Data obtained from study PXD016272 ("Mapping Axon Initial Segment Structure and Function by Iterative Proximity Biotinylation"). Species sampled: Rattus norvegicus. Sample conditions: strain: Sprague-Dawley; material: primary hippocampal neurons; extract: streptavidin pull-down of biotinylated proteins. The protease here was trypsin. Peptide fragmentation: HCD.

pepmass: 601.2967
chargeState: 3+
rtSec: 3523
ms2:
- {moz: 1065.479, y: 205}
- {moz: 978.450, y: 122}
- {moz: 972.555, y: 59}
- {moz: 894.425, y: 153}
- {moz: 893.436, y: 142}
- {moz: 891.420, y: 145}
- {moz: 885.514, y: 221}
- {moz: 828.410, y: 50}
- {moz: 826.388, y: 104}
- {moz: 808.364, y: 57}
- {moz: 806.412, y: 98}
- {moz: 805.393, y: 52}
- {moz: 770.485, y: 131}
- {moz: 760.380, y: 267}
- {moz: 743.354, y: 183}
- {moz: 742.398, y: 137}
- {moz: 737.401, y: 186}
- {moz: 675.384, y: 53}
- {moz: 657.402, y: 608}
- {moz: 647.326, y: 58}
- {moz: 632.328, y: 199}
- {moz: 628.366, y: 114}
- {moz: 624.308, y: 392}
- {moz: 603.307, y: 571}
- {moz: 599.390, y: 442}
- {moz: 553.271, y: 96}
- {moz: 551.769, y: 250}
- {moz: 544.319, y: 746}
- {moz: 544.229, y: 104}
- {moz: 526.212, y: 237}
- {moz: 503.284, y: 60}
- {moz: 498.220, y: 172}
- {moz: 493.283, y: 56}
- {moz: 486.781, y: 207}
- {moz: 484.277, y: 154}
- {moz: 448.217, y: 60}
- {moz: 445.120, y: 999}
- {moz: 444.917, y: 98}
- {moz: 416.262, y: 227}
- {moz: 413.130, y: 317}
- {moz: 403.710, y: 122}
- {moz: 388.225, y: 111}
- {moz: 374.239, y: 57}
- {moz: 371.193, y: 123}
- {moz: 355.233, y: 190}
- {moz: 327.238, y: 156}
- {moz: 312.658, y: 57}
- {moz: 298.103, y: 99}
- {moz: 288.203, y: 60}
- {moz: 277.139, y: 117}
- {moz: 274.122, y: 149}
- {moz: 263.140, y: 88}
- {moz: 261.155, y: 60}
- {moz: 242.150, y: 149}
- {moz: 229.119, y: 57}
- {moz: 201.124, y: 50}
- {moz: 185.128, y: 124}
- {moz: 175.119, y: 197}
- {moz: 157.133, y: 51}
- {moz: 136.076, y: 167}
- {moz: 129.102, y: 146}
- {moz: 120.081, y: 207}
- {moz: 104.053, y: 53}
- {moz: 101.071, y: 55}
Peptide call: VPGNNAAISSMQEELNK (99%)
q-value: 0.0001
Peak annotations: Imm-Q = 101.071; Imm-M = 104.053; y1-18 = 129.102; y2 = 261.155; y3 = 374.239; y4 = 503.284; b6 = 553.271; b7 = 624.308; y5 = 632.328; b8 = 737.401; y6-17 = 743.354; y6 = 760.380; b9-18 = 806.412; y7 = 891.420; b10-18 = 893.436; b10-17 = 894.425; y8 = 978.450; y9 = 1065.479